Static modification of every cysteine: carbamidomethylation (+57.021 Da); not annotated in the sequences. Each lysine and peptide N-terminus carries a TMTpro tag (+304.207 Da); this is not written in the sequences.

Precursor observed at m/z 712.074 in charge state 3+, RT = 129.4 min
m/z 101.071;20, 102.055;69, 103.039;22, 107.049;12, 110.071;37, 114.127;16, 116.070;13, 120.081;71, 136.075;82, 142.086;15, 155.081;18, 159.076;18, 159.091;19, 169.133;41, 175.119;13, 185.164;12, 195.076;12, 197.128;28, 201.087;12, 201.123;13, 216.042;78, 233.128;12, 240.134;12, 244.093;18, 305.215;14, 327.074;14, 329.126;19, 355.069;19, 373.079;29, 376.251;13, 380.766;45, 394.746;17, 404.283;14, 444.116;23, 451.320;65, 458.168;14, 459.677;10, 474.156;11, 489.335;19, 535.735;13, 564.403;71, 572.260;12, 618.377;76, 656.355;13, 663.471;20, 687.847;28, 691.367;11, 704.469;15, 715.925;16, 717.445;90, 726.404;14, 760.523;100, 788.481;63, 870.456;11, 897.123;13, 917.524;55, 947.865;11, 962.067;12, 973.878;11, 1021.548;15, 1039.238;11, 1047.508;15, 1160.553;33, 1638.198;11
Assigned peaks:
- y1 +K, 451.320
- y2 +L, 564.403
- y3 +V, 663.471
- y4 +P, 760.523
- y4++, 380.766
- b1 +A, 376.251
- b2 +L, 489.335
- b3 +E, 618.377
- b4 +V, 717.445
- b5 +A, 788.481
- b6 +E, 917.524
- b7 +Y[+79.9663], 1160.553
- internal-PV-CO, 169.133
- internal-PV, 197.128
- internal-AE, 201.087
- internal-EY[+79.9663]-H2O, 355.069
- internal-EY[+79.9663], 373.079
- internal-AEY[+79.9663], 444.116
- internal-Y[+79.9663]LT, 458.168
- imm(E), 102.055
- imm(Y), 136.075
- imm(Y(ph)), 216.042
- whole tag, 305.215
Top candidate: ALEVAEY[+79.9663]LTPVLK
Assignment confidence: 0.98
Modified residues: phosphorylation on Y7 | Elemental formula: C84[13C]14H163N16[15N]4O29P | Theoretical neutral mass: 2133.1984 Da | Matched intensity: 61% | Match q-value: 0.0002 | Source protein: Ubiquitin-like-conjugating enzyme ATG3 (ATG3, Q9NT62) | Residues: 12-24 | Observed mass: 2133.200 Da | Order not shown by the fragments: L8-T9

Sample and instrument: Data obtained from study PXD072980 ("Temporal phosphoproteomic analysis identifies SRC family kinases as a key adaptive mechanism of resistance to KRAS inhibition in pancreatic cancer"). The sample derives from Homo sapiens. Sample conditions: material: pancreatic cancer cells. Proteins were cut into peptides with trypsin. Acquisition details: instrument Orbitrap Exploris 480, fragmentation HCD.